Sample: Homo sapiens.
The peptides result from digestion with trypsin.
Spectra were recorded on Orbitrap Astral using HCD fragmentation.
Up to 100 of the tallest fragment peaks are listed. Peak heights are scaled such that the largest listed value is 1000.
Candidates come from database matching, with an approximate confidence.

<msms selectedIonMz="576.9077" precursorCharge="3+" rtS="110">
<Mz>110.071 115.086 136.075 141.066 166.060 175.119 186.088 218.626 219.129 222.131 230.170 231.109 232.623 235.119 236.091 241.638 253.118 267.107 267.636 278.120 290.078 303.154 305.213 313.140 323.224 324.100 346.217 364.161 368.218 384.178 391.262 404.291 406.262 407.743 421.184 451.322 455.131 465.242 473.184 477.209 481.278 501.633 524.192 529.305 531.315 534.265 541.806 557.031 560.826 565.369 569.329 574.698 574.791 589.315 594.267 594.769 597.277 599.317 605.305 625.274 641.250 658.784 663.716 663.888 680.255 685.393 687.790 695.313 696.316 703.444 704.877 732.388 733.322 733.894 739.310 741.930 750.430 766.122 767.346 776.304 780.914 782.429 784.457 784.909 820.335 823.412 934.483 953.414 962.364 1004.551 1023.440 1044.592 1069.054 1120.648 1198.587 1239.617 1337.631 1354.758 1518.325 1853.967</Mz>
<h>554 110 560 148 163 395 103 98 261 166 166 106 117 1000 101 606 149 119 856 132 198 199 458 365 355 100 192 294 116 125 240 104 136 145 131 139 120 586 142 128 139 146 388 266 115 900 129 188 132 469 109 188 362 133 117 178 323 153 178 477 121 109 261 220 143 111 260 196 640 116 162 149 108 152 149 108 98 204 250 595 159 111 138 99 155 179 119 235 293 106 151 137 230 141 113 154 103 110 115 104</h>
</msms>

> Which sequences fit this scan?
[+304.2071]-C[+57.0215]C[+57.0215]AAADPHEC[+57.0215]YA
Reliability: high
Alternative assignments: nothing close

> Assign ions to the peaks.
- 253.118: y_2
- 776.304: y_6
- 962.364: y_8
- 465.242: b_1
- 625.274: b_2
- 696.316: b_3
- 767.346: b_4
- 953.414: b_6
- 594.267: b_8++
- 658.784: b_9++
- 820.335: b_11++
- 597.277: a_2
- 364.161: internal PHE
- 421.184: internal ADPH
- 524.192: internal PHEC[+57.0215]
- 110.071: imm. H
- 136.075: imm. Y
- 305.213: whole tag

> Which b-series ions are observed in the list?
b1, b2, b3, b4, b6, b8, b9 and b11.

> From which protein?
Albumin (ALB, P02768), residues 384 to 395.

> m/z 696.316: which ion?
Peak m/z 696.316 -> b_3: the first 3 residues (CCA), charge 1+.